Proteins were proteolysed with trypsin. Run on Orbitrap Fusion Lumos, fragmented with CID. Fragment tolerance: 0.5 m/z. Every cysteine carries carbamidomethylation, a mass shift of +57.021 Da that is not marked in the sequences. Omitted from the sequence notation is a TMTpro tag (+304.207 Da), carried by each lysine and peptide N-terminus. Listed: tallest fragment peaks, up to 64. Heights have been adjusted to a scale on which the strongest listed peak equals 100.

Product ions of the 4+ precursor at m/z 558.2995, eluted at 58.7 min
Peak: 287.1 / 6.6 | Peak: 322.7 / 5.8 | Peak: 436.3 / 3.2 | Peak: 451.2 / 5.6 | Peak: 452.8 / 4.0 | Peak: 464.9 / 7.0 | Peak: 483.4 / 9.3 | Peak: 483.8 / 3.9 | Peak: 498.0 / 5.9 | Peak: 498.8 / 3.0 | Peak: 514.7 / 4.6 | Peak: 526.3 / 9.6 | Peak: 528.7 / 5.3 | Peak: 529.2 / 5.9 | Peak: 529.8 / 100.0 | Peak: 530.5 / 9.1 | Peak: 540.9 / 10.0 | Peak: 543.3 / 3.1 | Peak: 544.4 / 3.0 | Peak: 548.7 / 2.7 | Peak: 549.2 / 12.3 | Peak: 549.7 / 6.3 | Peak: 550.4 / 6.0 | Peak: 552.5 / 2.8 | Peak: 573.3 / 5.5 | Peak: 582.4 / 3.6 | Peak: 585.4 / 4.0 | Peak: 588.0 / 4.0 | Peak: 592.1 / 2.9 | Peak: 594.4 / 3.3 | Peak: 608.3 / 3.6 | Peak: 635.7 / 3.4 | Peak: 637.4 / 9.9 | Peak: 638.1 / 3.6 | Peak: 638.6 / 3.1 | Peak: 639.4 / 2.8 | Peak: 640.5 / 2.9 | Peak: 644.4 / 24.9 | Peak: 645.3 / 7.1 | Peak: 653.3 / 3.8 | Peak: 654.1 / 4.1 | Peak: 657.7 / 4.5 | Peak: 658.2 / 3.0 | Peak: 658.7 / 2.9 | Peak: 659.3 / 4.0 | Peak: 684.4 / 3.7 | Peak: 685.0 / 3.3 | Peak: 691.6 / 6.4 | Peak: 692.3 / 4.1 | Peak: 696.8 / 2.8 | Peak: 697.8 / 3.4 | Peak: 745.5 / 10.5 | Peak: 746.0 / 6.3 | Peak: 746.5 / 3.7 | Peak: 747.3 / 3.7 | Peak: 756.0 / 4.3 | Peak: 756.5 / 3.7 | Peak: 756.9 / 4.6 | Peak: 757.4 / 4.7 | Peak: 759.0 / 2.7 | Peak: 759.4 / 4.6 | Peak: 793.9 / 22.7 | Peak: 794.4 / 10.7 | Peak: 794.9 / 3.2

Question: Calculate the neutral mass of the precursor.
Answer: 2229.169 Da, the result of (m/z minus 1.00728) times 4.

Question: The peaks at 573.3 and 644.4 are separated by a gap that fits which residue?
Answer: Taking the difference yields 71.1, in agreement with alanine (A), residue mass 71.0.

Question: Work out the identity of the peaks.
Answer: 451.2 = y1, 582.4 = y2, 745.5 = y10++, 793.9 = y11++, 529.8 = y11+++, 436.3 = b1, 573.3 = b2, 644.4 = b3, 645.3 = b3 M+1

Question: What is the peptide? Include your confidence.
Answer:
1. MHAPPINMESVHMK, 0.99

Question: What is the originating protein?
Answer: Coatomer subunit delta (ARCN1, P48444), residues 264 to 277.